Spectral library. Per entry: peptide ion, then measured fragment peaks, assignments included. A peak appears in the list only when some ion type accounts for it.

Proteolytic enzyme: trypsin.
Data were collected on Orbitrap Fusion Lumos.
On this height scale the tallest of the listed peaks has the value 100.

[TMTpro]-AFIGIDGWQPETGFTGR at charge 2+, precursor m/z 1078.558
1780.861, 17 <y16>
1633.795, 17 <y15>
1520.707, 39 <y14>
1350.609, 18 <y12>
1292.701, 15 <b9>
1235.579, 100 <y11>
1164.637, 9 <b8>
1136.648, 8 <a8>
1069.551, 11 <parent-H2O^2>
992.478, 10 <y9>
978.556, 8 <b7>
921.536, 24 <b6>
864.419, 34 <y8>
806.508, 7 <b5>
693.427, 14 <b4>
638.326, 19 <y6>
636.404, 24 <b3>
523.320, 51 <b2>
495.324, 9 <a2>
480.254, 6 <y4>
376.251, 45 <b1>
348.257, 11 <a1>
305.214, 7 <tag ion>
Estimated confidence: 99%

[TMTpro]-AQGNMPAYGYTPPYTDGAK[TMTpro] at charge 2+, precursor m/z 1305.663
1804.899, 3 <y14>
1473.757, 6 <y11>
1458.703, 15 <b11>
1441.690, 7 <b11-NH3>
1358.655, 10 <b10+i>
1357.649, 8 <b10>
1329.649, 3 <a10>
1253.668, 13 <y9>
1194.592, 5 <b9>
1152.622, 100 <y8>
1137.572, 13 <b8>
1134.614, 8 <y8-H2O>
1109.580, 5 <a8>
1055.573, 17 <y7>
974.507, 14 <b7>
958.518, 4 <y6>
957.484, 3 <b7-NH3>
946.511, 4 <a7>
903.461, 3 <b6>
806.415, 61 <b5>
795.455, 13 <y5>
788.402, 2 <b5-H2O>
778.419, 23 <y5-NH3>
694.405, 11 <y4>
675.374, 44 <b4>
647.380, 7 <a4>
579.378, 47 <y3>
574.251, 8 <internal-PPYTD>
561.331, 5 <b3>
552.244, 3 <internal-PAYGY>
522.358, 6 <y2>
504.310, 21 <b2>
476.317, 4 <a2>
459.221, 3 <internal-YTPP>
451.320, 24 <y1>
376.251, 19 <b1>
358.177, 3 <internal-PPY>
348.257, 6 <a1>
305.215, 10 <tag ion>
Estimated confidence: 99%

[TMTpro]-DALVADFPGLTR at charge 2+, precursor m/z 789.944
1190.640, 2 <b9>
1159.646, 26 <y11>
1088.611, 5 <y10>
1036.565, 7 <b7>
1008.565, 2 <a7>
975.523, 7 <y9>
889.494, 35 <b6>
876.456, 6 <y8>
805.420, 3 <y7>
780.938, 2 <parent-H2O^2>
774.469, 4 <b5>
703.432, 9 <b4>
690.392, 100 <y6>
675.439, 1 <a4>
673.365, 5 <y6-NH3>
672.379, 4 <y6-H2O>
604.362, 15 <b3>
576.370, 3 <a3>
543.325, 9 <y5>
526.299, 9 <y5-NH3>
491.279, 9 <b2>
463.286, 2 <a2>
446.273, 2 <y4>
420.242, 16 <b1>
369.213, 2 <internal-PGLT>
305.215, 1 <tag ion>
302.150, 1 <internal-FPG>
286.140, 1 <internal-VAD>
276.168, 2 <y2>
268.166, 2 <internal-PGL>
259.140, 2 <y2-NH3>
175.119, 7 <y1>
120.081, 3 <immonium F>
Estimated confidence: 99%

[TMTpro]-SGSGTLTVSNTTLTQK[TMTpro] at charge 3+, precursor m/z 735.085
1309.699, 3 <b11>
1208.643, 7 <b10>
1196.679, 6 <y8>
1178.667, 3 <y8-H2O>
1109.646, 4 <y7>
1094.600, 18 <b9>
1092.624, 3 <y7-NH3>
1076.588, 6 <b9-H2O>
1007.568, 30 <b8>
995.604, 7 <y6>
989.557, 20 <b8-H2O>
979.572, 4 <a8>
908.500, 54 <b7>
894.557, 19 <y5>
890.489, 45 <b7-H2O>
876.546, 3 <y5-H2O>
807.451, 50 <b6>
793.509, 35 <y4>
789.443, 6 <b6-H2O>
779.458, 7 <a6>
776.486, 3 <y4-NH3>
775.498, 4 <y4-H2O>
694.369, 61 <b5>
680.426, 100 <y3>
676.358, 17 <b5-H2O>
593.321, 15 <b4>
579.378, 52 <y2>
562.351, 18 <y2-NH3>
561.368, 6 <y2-H2O>
536.299, 9 <b3>
451.320, 83 <y1>
392.246, 6 <b1>
305.214, 7 <tag ion>
303.129, 7 <internal-SNT>
285.119, 6 <internal-SNT-H2O>
216.098, 7 <internal-NT>
215.138, 5 <internal-TL>
202.082, 6 <internal-SN>
Estimated confidence: 99%

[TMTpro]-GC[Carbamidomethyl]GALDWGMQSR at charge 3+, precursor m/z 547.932
992.464, 10 <y8>
974.446, 5 <y8-H2O>
879.372, 46 <y7>
878.433, 36 <b6>
862.348, 4 <y7-NH3>
861.369, 6 <y7-H2O>
764.348, 69 <y6>
763.406, 8 <b5>
650.324, 96 <b4>
622.330, 30 <a4>
579.286, 88 <b3>
578.269, 100 <y5>
522.263, 10 <b2>
521.249, 15 <y4>
390.209, 14 <y3>
374.165, 7 <y6-NH3^2>
373.182, 9 <y3-NH3>
362.237, 6 <b1>
305.215, 15 <tag ion>
262.150, 9 <y2>
159.091, 39 <immonium W>
Estimated confidence: 99%